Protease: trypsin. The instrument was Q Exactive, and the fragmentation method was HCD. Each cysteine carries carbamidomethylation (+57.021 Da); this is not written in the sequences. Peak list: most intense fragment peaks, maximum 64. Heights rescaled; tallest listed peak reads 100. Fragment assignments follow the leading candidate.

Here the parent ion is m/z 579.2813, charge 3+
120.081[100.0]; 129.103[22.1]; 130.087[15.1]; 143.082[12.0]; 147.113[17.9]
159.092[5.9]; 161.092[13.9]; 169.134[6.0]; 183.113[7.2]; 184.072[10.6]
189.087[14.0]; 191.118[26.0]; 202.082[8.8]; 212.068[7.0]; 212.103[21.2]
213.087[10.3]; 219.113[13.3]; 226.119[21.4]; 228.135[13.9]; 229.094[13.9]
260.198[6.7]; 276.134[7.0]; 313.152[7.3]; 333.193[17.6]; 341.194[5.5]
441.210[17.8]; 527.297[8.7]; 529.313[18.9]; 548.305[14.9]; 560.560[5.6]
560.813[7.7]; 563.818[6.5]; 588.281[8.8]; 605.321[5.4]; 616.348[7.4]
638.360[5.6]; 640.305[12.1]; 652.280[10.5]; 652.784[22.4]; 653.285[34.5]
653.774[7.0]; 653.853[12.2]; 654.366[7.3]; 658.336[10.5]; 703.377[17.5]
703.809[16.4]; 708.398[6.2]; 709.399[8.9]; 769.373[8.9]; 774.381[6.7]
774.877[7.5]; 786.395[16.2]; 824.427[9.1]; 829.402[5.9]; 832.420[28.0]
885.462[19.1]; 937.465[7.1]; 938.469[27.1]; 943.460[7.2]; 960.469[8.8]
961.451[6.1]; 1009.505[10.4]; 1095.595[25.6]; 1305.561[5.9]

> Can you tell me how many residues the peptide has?
Residue count: 15.

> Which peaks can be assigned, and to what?
ion	m/z
y1	147.113
y2	333.193
y4	529.313
y5	616.348
y6	703.377
y7	832.420
y13^2	774.381
b2	189.087
y1-18	129.103
y1-17	130.087
y8-17	943.460
a2	161.092
internal PQS	313.152
internal PQSQ	441.210
internal PQSQF	588.281
F immonium	120.081
W immonium	159.092
y13^2 isotope	774.877

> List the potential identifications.
* STPQSQFQESSPVWK	0.99

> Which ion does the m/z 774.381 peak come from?
m/z 774.381 represents y13^2, namely the last 13 residues (PQSQFQESSPVWK), charge 2+.